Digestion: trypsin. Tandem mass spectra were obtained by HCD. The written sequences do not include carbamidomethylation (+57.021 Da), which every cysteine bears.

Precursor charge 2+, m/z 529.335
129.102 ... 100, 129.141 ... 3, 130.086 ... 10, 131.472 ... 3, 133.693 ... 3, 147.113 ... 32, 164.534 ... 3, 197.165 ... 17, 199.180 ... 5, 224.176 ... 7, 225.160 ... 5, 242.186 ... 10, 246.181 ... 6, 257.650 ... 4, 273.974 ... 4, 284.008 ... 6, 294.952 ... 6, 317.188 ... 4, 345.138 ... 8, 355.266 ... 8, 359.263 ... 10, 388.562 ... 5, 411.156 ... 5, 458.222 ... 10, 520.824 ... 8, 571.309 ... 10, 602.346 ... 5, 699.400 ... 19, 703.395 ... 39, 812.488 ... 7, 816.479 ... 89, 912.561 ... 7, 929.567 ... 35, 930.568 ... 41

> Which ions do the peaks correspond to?
147.11 -> y1 +K, 246.18 -> y2 +V, 359.26 -> y3 +L, 602.35 -> y5 +QD, 703.40 -> y6 +T, 816.48 -> y7 +I, 929.57 -> y8 +L, 242.19 -> b2 +KL, 355.27 -> b3 +I, 699.40 -> b6 +TQD, 812.49 -> b7 +L, 129.10 -> y1-H2O, 130.09 -> y1-NH3, 224.18 -> b2-H2O, 225.16 -> b2-NH3, 520.82 -> p-NH3^2, 345.14 -> TQD internal, 458.22 -> ITQD internal

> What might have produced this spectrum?
KLITQDLVK, probability 99%

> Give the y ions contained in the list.
y1, y2, y3, y5, y6, y7 and y8.

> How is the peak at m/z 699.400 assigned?
The signal at m/z 699.400 is annotated b6: the first 6 residues (KLITQD), charge 1+.

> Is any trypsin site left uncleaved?
The chain stayed uncut after K1, which makes 1.

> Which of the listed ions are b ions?
b2, b3, b6 and b7.